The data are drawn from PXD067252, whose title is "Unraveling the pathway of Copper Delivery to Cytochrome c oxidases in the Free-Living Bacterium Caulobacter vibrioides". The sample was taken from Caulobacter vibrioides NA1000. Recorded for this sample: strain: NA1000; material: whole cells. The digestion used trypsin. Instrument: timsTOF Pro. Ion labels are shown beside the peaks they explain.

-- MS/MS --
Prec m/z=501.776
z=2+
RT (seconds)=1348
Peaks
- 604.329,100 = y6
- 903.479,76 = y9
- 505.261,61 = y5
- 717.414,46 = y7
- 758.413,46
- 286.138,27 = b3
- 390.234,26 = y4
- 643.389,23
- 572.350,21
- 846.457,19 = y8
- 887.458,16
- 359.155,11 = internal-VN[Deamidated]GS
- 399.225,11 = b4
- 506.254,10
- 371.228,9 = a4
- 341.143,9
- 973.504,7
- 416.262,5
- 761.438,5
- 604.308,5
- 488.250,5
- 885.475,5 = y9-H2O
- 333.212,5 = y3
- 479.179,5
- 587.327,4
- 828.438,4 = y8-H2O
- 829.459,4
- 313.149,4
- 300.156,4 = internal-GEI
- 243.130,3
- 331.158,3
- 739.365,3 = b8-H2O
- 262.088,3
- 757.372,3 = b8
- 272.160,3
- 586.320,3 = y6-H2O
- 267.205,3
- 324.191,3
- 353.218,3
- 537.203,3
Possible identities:
- VGEIVN[Deamidated]GSVK, confident, 99%
Modified residues: deamidation on N6
Molecular formula: C43H75N11O16
Calculated mass: 1001.5393 Da
Share of listed intensity explained: 68%
Cleavages seen: 8 of 9
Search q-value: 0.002
Source protein: Transcription termination/antitermination protein NusA (nusA, A0A0H3C3M7)
Location: 144-153
Protein's organism: Caulobacter vibrioides
Neutral mass: 1001.537 Da
Order not shown by the fragments: V9-K10